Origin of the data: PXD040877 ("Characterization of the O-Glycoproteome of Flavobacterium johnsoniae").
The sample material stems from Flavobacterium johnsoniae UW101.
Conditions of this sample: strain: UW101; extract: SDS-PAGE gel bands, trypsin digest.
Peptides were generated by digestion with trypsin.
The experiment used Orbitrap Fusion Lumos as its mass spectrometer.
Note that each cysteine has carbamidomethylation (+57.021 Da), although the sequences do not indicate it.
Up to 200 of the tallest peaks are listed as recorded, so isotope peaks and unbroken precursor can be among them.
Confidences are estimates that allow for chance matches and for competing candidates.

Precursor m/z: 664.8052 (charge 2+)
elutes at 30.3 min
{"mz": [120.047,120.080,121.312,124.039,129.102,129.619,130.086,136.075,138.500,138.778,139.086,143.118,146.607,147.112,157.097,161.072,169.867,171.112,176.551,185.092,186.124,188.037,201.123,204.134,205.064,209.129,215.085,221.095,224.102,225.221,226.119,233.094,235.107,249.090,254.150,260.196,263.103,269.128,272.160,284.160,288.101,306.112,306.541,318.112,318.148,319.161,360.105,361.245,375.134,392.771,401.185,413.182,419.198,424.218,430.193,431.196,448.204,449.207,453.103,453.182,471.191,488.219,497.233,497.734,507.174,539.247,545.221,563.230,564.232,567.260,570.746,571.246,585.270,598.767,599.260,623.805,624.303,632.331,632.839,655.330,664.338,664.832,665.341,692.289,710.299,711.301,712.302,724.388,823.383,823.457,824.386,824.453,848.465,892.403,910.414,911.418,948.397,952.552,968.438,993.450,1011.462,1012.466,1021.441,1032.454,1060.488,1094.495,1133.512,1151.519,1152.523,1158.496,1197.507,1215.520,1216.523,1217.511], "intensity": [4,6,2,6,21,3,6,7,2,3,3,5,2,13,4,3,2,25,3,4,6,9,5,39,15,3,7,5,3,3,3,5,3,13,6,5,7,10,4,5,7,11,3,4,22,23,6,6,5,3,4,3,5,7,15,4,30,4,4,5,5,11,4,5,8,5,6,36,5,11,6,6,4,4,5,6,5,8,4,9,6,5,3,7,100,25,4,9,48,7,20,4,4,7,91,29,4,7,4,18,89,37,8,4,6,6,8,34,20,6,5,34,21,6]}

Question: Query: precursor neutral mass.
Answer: That works out to 1327.596 Da: (m/z − 1.00728) × 2.

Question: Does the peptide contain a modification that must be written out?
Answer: Yes, the peptide has oxidation on M3 and deamidation on N10.

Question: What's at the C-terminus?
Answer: Residue: lysine (K).

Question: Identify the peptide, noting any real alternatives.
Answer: IGM(+15.99)TSIFDEN(+0.98)GK (confidence 0.99)

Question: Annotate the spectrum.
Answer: 710.299: y(6), 910.414: y(8), 1011.462: y(9), 823.383: y(7), 204.134: y(2), 1012.466: y(9)+i, 563.230: y(5), 1215.520: y(11), 1151.519: y(11)-CH4SO, 448.204: y(4), 911.418: y(8)+i, 171.112: b(2), 711.301: y(6)+i, 319.161: y(3), 318.148: b(3), 1216.523: y(11)+i, 129.102: y(1)-H2O, 824.386: y(7)+i, 1152.523: y(11)-CH4SO+i, 993.450: y(9)-H2O, 430.193: y(4)-H2O, 205.064: int. GM(+15.99), 147.112: y(1), 249.090: int. M(+15.99)T, 488.219: b(5)-H2O, 306.112: int. GM(+15.99)T, 507.174: int. FDEN(+0.98), 288.101: int. GM(+15.99)T-H2O, 892.403: y(8)-H2O, 692.289: y(6)-H2O, 263.103: int. FD, 1094.495: y(10)-CH4SO, 1158.496: y(10), 120.080: F immonium, 571.246: y(10)-H2O^2+i, 545.221: y(5)-H2O, 130.086: y(1)-NH3, 570.746: y(10)-H2O^2, 360.105: int. DEN(+0.98), 254.150: b(3)-CH4SO, 186.124: y(2)-H2O, 419.198: b(4), 1197.507: y(11)-H2O, 143.118: a(2), 599.260: y(11)-H2O^2, 201.123: int. SI, 221.095: int. M(+15.99)T-CO, 564.232: y(5)+i, 712.302: y(6)+2i, 449.207: int. M(+15.99)TSI, 401.185: b(4)-H2O, 497.233: y(9)-H2O^2, 431.196: y(4)-H2O+i, 235.107: int. FD-CO

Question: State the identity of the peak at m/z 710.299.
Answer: The ion observed at m/z 710.299 is y(6). It represents the last 6 residues (FDENGK), charge 1+.

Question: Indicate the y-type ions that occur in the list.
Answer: y1, y2, y3, y4, y5, y6, y7, y8, y9, y10 and y11.